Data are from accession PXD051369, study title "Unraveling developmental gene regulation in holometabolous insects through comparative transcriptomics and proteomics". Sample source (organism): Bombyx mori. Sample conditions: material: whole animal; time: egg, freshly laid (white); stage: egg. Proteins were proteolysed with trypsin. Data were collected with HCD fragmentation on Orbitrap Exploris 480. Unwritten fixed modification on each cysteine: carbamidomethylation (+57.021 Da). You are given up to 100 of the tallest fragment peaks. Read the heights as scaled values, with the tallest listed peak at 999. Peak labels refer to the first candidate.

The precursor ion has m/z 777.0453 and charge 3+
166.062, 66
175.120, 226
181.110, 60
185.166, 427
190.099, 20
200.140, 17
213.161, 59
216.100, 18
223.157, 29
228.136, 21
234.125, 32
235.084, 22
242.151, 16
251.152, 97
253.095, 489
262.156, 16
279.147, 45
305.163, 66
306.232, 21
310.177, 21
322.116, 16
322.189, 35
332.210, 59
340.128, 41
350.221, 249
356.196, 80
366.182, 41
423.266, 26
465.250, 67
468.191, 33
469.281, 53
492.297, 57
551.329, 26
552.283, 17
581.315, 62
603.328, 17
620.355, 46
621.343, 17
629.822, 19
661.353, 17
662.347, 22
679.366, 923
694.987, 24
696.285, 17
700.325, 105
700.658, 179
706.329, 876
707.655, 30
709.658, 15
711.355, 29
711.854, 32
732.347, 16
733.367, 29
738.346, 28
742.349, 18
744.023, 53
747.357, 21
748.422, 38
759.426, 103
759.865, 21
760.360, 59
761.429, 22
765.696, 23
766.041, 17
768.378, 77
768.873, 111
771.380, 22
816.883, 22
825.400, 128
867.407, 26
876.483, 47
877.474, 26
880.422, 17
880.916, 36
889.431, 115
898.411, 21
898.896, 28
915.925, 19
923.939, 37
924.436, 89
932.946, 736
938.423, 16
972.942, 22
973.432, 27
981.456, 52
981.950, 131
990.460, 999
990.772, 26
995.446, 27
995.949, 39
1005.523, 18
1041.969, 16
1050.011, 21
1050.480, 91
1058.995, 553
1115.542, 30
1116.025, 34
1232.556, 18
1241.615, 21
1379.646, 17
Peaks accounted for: y1 175.120, a2 185.166, b2 213.161, int(SQ) 216.100, int(IH-28) 223.157, int(IH) 251.152, int(HD) 253.095, y2-17 305.163, int(HDS-18) 322.116, y2 322.189, b3-18 332.210, int(HDS) 340.128, b3 350.221, int(IHD) 366.182, b4 465.250, int(HDSQ) 468.191, y4 492.297, b5 552.283, y9(2+) 581.315, y5-17 603.328, y5 620.355, y10(2+) 629.822, y17(3+) 706.329, y11(2+) 711.355, y11(2+) M+1 711.854, y18(3+) 744.023, y6 748.422, y12-17(2+) 759.865, y12(2+) 768.378, y12(2+) M+1 768.873, y13-17(2+) 816.883, y13(2+) 825.400, y7 876.483, y14-18(2+) 880.422, y14-17(2+) 880.916, y14(2+) 889.431, y15-18(2+) 923.939, y15-17(2+) 924.436, y15(2+) 932.946, y16-18(2+) 981.456, y16-17(2+) 981.950, y16(2+) 990.460, y8 1005.523, y17-17(2+) 1050.480, y17(2+) 1058.995, y18(2+) 1115.542, y10-17 1241.615
Top hit: VIHDSQNNYD[Dehydrated]REQQQGLFR
Posterior probability: 90%
Calculated monoisotopic mass: 2328.0996 Da
Explained intensity: 71%
Cleavages seen: 17 of 18
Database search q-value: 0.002
Measured neutral mass: 2328.114 Da